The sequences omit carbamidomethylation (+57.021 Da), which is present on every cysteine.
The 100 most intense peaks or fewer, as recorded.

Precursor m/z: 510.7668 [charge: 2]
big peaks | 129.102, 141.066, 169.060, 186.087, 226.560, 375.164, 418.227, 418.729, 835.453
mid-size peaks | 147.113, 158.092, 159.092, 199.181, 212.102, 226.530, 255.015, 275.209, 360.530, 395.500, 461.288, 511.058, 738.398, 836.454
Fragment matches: y1 +K (147.113) | y2 +K (275.209) | y3 +W (461.288) | y5 +NY (738.398) | y6 +P (835.453) | y6++ (418.227) | b2 +AN (186.087) | y1-H2O (129.102) | b2-NH3 (169.060) | a2 (158.092) | NP internal (212.102) | imm W (159.092) | y6++ isotope (418.729) | y6 isotope (836.454)
Proposed sequence: ANPNYWKK (firm)
Mods: none
Precursor error: +0.2 ppm
Intensity explained: 59%
Backbone bonds with an ion: 5 of 7
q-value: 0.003
Source protein: Peptide/nickel transport system substrate-binding protein (SAMN02745226_00411, A0A1M7S0N2)
Protein's organism: Fervidobacterium gondwanense
Neutral mass: 1019.519 Da
Peptide ends: one end was not made by the enzyme
Residues the ladder does not order: A1-N2, N4-Y5

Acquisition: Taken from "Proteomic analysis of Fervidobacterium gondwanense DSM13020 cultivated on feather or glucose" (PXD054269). This one is from Fervidobacterium gondwanense DSM 13020. Experimental condition: strain: DSM 13020; genome: CP126501. Protein digestion was performed with trypsin. Acquisition instrument: Orbitrap Exploris 480.